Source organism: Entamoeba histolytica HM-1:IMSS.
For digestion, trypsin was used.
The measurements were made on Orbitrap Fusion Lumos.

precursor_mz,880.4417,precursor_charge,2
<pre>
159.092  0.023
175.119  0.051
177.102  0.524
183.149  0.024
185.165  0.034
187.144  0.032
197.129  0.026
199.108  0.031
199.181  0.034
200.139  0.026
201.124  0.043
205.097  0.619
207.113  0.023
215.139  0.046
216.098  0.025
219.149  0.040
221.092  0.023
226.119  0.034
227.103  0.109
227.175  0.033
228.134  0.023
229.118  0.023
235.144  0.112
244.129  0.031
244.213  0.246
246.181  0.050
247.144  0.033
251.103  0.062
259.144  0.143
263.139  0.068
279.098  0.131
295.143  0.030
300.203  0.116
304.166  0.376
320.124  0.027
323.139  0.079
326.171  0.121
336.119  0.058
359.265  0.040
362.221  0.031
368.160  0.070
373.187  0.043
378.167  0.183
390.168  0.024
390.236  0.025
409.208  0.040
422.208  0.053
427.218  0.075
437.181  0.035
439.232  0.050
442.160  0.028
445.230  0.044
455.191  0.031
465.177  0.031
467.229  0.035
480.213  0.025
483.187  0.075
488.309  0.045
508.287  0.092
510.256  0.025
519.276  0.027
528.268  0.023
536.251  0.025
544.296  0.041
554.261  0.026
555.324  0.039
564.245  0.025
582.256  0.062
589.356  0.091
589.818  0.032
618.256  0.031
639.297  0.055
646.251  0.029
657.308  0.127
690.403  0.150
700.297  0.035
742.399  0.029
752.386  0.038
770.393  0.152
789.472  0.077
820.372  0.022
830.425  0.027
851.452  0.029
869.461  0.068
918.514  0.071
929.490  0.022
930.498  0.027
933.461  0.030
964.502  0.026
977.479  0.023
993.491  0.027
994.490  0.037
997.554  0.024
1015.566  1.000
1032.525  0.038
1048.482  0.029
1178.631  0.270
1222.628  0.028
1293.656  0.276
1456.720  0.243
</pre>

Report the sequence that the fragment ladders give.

The precursor ion (m/z 880.4417, charge 2+) has a neutral mass of 1758.869 Da.

y series | from C-terminus | start H2O + H+ (19.018):
y2 246.181: +227.163 = possibly K + V
y3 359.265: +113.084 = L/I
y4 488.309: +129.044 = E
y5 589.356: +101.047 = T
y6 690.403: +101.047 = T
y7 789.472: +99.069 = V
y8 918.514: +129.042 = E
y9 1015.566: +97.052 = P
y10 1178.631: +163.065 = Y
y11 1293.656: +115.025 = D
y12 1456.720: +163.064 = Y
Beyond the last y ion, up to the whole peptide (MH+): 303.16 = possibly F + R, or M(+15.99) + R

Reading the b ions from the N-terminus, with a proton (1.007) as the start:
b2 205.097: +204.090 = possibly F + G
b3 304.166: +99.069 = V
b4 467.229: +163.063 = Y
b5 582.256: +115.027 = D

Sequence with mass gaps: <gap 204.090>VYDYPEVTTEL<gap 227.163>. I and L are not distinguished.

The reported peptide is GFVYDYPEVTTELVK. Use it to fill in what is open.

The gap of 204.090 is GF, calculated 204.090.
The gap of 227.163 is VK, calculated 227.163.
The whole peptide comes to 1758.872 Da, against 1758.869 measured.

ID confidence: 99%
Ions assigned:
  246.181 y2
  359.265 y3
  488.309 y4
  589.356 y5
  690.403 y6
  789.472 y7
  918.514 y8
  1015.566 y9
  508.287 y9 2+
  1178.631 y10
  589.818 y10 2+
  1293.656 y11
  1456.720 y12
  205.097 b2
  304.166 b3
  467.229 b4
  582.256 b5
  997.554 y9-H2O
  564.245 b5-H2O
  177.102 a2
  439.232 a4
  554.261 a5
  199.108 int(PE-CO)
  201.124 int(VT)
  219.149 int(FV-CO)
  227.103 int(PE)
  229.118 int(EV)
  235.144 int(VY-CO)
  247.144 int(FV)
  251.103 int(YD-CO)
  263.139 int(VY)
  279.098 int(YD)
  326.171 int(PEV)
  378.167 int(VYD)
  390.168 int(YPE)
  427.218 int(PEVT)
  442.160 int(YDY)
  445.230 int(TTEL)
  528.268 int(PEVTT)
  657.308 int(PEVTTE)